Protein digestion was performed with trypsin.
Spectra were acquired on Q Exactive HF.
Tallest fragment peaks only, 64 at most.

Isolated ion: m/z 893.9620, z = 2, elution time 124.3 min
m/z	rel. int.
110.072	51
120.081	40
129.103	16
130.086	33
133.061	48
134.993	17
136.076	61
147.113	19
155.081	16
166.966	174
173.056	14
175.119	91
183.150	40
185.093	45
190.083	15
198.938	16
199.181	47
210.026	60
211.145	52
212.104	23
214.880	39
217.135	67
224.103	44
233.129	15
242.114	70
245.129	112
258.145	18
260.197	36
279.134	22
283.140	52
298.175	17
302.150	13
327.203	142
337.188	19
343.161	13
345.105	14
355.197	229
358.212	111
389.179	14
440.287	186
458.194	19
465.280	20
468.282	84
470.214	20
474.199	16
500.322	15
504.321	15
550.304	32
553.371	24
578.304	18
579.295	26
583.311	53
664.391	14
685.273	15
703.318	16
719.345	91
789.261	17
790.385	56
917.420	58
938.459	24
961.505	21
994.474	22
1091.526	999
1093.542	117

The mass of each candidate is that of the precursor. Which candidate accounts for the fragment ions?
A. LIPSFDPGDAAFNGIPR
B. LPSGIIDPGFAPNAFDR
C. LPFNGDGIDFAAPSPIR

Choose B, LPSGIIDPGFAPNAFDR. b and y ion matches: 1 for A, 9 for B and 3 for C.

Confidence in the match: high
Ion assignments:
mz,ion
120.08,imm(F)
155.08,int(PG)
175.12,y1
183.15,a2
185.09,int(PS)
211.15,b2
212.10,int(PN)
224.10,int(PSG-H2O)
242.11,int(PSG)
258.15,int(SGI)
283.14,int(APN)
298.18,b3
302.15,int(PGF)
327.20,a4
337.19,b4-H2O
355.20,b4
440.29,a5
468.28,b5
583.31,int(PSGIID)
719.35,y6
790.39,y7
994.47,y9
1091.53,y10